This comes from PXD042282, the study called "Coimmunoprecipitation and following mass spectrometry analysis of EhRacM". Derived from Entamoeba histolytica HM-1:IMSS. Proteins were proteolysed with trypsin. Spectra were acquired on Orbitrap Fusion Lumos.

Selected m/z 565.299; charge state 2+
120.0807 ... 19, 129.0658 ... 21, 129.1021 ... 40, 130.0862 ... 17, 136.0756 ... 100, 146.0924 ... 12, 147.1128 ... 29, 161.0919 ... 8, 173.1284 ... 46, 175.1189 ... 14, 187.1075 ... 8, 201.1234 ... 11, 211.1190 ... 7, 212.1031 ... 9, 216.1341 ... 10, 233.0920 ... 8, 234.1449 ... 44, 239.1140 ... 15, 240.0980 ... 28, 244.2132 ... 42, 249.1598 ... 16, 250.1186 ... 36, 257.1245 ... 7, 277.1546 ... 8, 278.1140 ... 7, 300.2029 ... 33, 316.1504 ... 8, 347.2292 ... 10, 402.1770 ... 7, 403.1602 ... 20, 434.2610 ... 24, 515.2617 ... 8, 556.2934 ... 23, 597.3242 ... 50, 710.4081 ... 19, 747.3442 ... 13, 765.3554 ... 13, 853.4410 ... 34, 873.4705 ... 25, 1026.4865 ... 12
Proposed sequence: QQYIYSISK (very high)
Mods: none
Theoretical neutral mass: 1128.5815 Da
Share of listed intensity explained: 66%
Bonds covered: 7 of 8
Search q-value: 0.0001
Peaks accounted for:
120.0807 ... 19 = none, 129.0658 ... 21 = none, 129.1021 ... 40 = y1-H2O, 130.0862 ... 17 = y1-NH3, 136.0756 ... 100 = immonium Y, 146.0924 ... 12 = none, 147.1128 ... 29 = y1, 161.0919 ... 8 = none, 173.1284 ... 46 = internal SI-CO, 175.1189 ... 14 = none, 187.1075 ... 8 = none, 201.1234 ... 11 = internal SI, 211.1190 ... 7 = none, 212.1031 ... 9 = none, 216.1341 ... 10 = y2-H2O, 233.0920 ... 8 = none, 234.1449 ... 44 = y2, 239.1140 ... 15 = b2-H2O, 240.0980 ... 28 = b2-NH3, 244.2132 ... 42 = none, 249.1598 ... 16 = internal YI-CO, 250.1186 ... 36 = none, 257.1245 ... 7 = b2, 277.1546 ... 8 = internal YI, 278.1140 ... 7 = none, 300.2029 ... 33 = none, 316.1504 ... 8 = none, 347.2292 ... 10 = y3, 402.1770 ... 7 = b3-H2O, 403.1602 ... 20 = b3-NH3, 434.2610 ... 24 = y4, 515.2617 ... 8 = b4-H2O, 556.2934 ... 23 = prec-H2O++, 597.3242 ... 50 = y5, 710.4081 ... 19 = y6, 747.3442 ... 13 = none, 765.3554 ... 13 = b6-H2O, 853.4410 ... 34 = none, 873.4705 ... 25 = y7, 1026.4865 ... 12 = none